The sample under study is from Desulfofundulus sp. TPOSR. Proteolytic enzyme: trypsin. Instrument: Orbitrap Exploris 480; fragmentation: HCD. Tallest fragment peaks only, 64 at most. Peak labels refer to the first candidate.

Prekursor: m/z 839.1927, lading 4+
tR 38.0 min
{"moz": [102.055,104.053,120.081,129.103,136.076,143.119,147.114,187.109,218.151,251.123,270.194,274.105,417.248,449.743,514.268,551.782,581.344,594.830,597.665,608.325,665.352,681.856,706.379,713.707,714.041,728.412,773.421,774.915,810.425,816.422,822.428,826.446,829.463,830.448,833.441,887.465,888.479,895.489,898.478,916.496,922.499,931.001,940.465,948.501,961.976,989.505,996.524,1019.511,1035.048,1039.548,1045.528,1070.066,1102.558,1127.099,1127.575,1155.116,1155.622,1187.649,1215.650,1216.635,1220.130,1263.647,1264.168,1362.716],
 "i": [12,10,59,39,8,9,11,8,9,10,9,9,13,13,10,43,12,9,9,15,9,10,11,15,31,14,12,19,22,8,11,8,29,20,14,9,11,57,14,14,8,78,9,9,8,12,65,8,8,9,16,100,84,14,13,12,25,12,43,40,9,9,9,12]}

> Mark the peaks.
immonium E (102.055), immonium M (104.053), immonium F (120.081), y1-H2O (129.103), y1 (147.114), y2 (218.151), b2 (270.194), internal SEG (274.105), y4 (417.248), b8-H2O^2+ (449.743), b9-H2O^2+ (514.268), b10^2+ (551.782), b5 (581.344), b11^2+ (608.325), b12^2+ (681.856), y13^2+ (706.379), y20^3+ (713.707), y20^3+ isotope (714.041), b6 (728.412), y7 (773.421), y14^2+ (774.915), y15^2+ (810.425), b7 (829.463), y17^2+ (895.489), b8-H2O (898.478), b8 (916.496), y18-NH3^2+ (922.499), y18^2+ (931.001), y19^2+ (996.524), b9 (1045.528), y20^2+ (1070.066), b10 (1102.558), y22^2+ (1155.116), y22^2+ isotope (1155.622), a11 (1187.649), b11 (1215.650), b12 (1362.716)

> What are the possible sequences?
{"LRPVDFTSEGIFMAGLAHGPKNLEENIAQAK": "confident"}

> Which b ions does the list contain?
b2, b5, b6, b7, b8, b9, b10, b11 and b12.

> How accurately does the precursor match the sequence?
+5.3 ppm, based on a calculated m/z of 839.1882.

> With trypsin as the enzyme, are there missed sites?
1, on the C-terminal side of K21.

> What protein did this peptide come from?
Heterodisulfide reductase subunit A (SAMN02745219_00967, A0A1M6DM15, Desulfofundulus thermosubterraneus), residues 867 to 897.